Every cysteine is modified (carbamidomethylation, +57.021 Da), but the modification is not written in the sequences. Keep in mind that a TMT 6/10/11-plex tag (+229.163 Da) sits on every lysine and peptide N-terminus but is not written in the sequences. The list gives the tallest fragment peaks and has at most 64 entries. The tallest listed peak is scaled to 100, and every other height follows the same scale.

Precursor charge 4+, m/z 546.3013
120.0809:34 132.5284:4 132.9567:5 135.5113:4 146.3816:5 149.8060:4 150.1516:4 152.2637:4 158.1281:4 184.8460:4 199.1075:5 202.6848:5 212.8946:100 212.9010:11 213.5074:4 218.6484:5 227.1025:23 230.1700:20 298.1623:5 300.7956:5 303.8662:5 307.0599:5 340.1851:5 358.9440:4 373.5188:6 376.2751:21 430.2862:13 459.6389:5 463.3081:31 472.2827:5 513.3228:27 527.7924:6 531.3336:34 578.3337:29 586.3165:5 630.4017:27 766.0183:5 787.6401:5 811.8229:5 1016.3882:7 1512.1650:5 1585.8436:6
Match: SLTVPELTQQMFDSK
Estimated confidence: strong
Modifications: only the fixed ones
Molecular formula: C91[13C]8H162N20[15N]2O30S
Calculated monoisotopic mass: 2181.1757 Da
Share of listed intensity explained: 52%
Observed mass: 2181.176 Da
Residues whose order the peaks leave open: S1-L2, P5-F12
Explained peaks: 120.0809 immonium F, 199.1075 int PE-CO, 227.1025 int PE, 230.1700 intact tag, 340.1851 int PEL, 376.2751 y1, 430.2862 b2, 463.3081 y2, 513.3228 b3-H2O, 531.3336 b3, 578.3337 y3, 630.4017 b4

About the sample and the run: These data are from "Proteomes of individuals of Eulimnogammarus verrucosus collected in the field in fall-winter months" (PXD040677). Sample conditions: organism: Eulimnogammarus verrucosus; material: whole body; setting: lake littoral, field collected. The protein sample was treated with trypsin for digestion. Spectra from Q Exactive HF. Where isotope peaks gave a fragment's charge, it was converted to its singly charged m/z.